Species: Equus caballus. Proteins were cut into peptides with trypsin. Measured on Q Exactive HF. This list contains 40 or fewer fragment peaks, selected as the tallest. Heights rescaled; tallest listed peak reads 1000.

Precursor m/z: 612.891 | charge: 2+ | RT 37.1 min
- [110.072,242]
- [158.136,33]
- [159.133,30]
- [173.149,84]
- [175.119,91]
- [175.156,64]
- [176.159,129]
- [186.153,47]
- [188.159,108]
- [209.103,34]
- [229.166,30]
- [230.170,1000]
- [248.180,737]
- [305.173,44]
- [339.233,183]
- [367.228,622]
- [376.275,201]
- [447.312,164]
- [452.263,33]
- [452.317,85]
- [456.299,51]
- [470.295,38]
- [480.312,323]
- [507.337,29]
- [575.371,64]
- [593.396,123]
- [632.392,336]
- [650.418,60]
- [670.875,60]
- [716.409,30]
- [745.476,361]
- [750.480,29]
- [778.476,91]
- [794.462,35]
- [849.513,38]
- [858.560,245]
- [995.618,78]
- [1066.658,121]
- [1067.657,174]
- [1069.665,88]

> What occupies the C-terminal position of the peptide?
The residue is lysine (K).

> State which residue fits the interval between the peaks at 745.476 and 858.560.
The residue mass of leucine or isoleucine (L/I) is 113.084, which matches the gap of 113.084.

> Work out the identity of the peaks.
110.07 imm. H, 230.17 tag ion, 339.23 a1, 367.23 b1, 376.28 y1, 447.31 y2, 452.32 a2, 480.31 b2, 575.37 y3, 593.40 b3, 632.39 y4, 650.42 b4, 745.48 y5, 750.48 a5, 778.48 b5, 849.51 b6, 858.56 y6

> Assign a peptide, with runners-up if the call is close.
#1 [+229.1629]-HILGQAK[+229.1629] | 0.99

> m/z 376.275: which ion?
m/z 376.275 is due to y1, that is, the last residue (K), charge 1+.

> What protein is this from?
Cytochrome c oxidase subunit NDUFA4 (NDUFA4, F6ZIP2), residues 4 to 10.

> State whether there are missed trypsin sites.
The peptide contains none.